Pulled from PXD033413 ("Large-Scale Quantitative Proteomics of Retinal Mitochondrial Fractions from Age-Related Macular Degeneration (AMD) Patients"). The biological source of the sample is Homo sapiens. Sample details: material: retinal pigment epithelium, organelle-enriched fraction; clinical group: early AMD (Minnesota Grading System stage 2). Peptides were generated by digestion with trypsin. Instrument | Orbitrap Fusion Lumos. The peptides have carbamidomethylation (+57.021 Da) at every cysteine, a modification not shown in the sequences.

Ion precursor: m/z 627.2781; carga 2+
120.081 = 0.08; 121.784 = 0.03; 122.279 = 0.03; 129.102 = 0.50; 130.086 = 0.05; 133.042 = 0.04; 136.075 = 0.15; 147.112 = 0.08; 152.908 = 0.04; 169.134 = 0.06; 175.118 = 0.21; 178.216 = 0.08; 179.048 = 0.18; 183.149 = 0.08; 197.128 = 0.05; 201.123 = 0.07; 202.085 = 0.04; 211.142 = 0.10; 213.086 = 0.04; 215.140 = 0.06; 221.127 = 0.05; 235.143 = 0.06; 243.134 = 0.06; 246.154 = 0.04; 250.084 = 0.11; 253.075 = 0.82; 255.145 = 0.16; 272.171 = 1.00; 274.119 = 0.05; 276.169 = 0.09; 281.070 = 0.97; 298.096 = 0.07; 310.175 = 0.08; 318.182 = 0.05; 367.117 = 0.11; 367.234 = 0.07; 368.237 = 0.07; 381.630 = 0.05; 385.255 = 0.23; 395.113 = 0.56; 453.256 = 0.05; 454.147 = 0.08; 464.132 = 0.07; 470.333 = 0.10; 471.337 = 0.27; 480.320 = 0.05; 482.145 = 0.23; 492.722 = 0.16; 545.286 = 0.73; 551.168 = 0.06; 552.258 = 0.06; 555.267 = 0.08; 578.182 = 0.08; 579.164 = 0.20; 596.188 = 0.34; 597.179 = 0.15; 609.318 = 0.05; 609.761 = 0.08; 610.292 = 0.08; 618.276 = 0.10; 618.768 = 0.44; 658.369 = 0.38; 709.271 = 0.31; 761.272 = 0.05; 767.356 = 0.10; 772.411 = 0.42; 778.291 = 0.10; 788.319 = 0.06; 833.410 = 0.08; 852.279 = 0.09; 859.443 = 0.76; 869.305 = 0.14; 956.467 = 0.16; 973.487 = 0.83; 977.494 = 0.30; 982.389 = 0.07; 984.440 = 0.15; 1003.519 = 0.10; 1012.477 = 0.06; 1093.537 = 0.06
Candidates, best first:
- CHN[-17.0265]SNICIPR, 55%
Fragment ions:
- 175.118: y1
- 272.171: y2
- 385.255: y3
- 545.286: y4
- 658.369: y5
- 772.411: y6
- 859.443: y7
- 956.467: y8
- 298.096: b2
- 395.113: b3
- 482.145: b4
- 596.188: b5
- 709.271: b6
- 869.305: b7
- 982.389: b8
- 255.145: y2-17
- 464.132: b4-18
- 578.182: b5-18
- 579.164: b5-17
- 852.279: b7-17
- 133.042: a1
- 367.117: a3
- 454.147: a4
- 618.276: parent-18^2
- 618.768: parent-17^2
- 183.149: IP-28 internal
- 211.142: IP internal